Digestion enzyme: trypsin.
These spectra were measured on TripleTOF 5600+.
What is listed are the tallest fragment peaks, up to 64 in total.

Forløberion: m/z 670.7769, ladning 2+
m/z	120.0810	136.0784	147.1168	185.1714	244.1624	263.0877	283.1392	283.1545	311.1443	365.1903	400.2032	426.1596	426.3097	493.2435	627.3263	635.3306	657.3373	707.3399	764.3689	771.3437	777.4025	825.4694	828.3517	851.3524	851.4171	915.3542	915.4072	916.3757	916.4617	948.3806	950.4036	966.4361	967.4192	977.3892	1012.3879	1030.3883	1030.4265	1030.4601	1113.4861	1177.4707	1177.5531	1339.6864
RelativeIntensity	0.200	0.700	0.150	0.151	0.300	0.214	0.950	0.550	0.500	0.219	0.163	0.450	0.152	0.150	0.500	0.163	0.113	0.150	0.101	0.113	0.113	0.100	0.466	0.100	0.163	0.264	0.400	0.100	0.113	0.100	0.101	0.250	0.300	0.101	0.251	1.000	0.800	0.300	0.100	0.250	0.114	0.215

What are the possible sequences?
* YFDSGDYQM(+15.99)AK 0.99

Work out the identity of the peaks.
365.1903,y3
493.2435,y4
771.3437,y6
828.3517,y7
915.4072,y8
1030.4265,y9
1177.4707,y10
311.1443,b2
426.1596,b3
707.3399,y6-CH4SO
1012.3879,y9-H2O
1113.4861,y10-CH4SO
283.1392,a2
120.0810,F immonium
136.0784,Y immonium

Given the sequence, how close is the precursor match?
Calculated m/z: 670.7768; error: +0.1 ppm.

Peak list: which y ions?
y3, y4, y6, y7, y8, y9 and y10.

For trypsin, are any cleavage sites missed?
No, none.

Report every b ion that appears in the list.
b2 and b3.